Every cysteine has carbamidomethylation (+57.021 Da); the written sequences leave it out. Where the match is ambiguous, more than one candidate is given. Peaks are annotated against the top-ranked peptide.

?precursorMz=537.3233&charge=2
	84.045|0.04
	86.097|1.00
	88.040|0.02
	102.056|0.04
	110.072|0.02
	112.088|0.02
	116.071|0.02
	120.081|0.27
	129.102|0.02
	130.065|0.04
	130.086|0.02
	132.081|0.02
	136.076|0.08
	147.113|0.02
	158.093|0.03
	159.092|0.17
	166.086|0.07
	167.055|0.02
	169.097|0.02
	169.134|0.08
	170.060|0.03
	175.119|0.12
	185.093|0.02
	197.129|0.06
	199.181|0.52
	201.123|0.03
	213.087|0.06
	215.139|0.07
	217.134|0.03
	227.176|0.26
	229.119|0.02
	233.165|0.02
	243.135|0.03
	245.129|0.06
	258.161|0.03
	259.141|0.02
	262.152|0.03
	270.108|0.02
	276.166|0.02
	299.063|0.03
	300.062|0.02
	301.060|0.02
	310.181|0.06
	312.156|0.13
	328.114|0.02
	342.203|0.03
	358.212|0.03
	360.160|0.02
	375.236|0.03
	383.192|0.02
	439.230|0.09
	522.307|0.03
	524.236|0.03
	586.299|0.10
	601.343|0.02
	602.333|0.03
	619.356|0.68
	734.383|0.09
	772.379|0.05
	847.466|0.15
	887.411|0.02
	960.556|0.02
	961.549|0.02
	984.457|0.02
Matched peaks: 86.10 [imm L/I] | 88.04 [imm D] | 112.09 [imm R-NH3] | 120.08 [imm F] | 158.09 [y1-NH3] | 175.12 [y1] | 185.09 [int. DP-CO] | 199.18 [a2] | 201.12 [int. IS] | 213.09 [int. DP] | 227.18 [b2] | 229.12 [int. LD] | 245.13 [y2-NH3] | 262.15 [y2] | 310.18 [y5(2+)] | 342.20 [int. LLD] | 358.21 [y3-NH3] | 375.24 [y3] | 522.31 [y4] | 601.34 [y5-H2O] | 602.33 [y5-NH3] | 619.36 [y5] | 734.38 [y6] | 847.47 [y7] | 960.56 [y8]
Likeliest peptide: LLLDPFISR
Match confidence: almost certain, 99%
Modifications: none
Theoretical neutral mass: 1072.6281 Da
Cleavages seen: 8 of 8
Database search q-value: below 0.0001
Order not shown by the fragments: none
Apparently also in the isolation window: ELAPVDPDWFYTR (3+), giving 243.14 [b2] | 276.17 [y2] | 439.23 [y3] | 586.30 [y4] | 772.38 [y5] | 887.41 [y6] | 984.46 [y7]

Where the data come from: Proteins were proteolysed with trypsin. The technique used to fragment the peptides was HCD.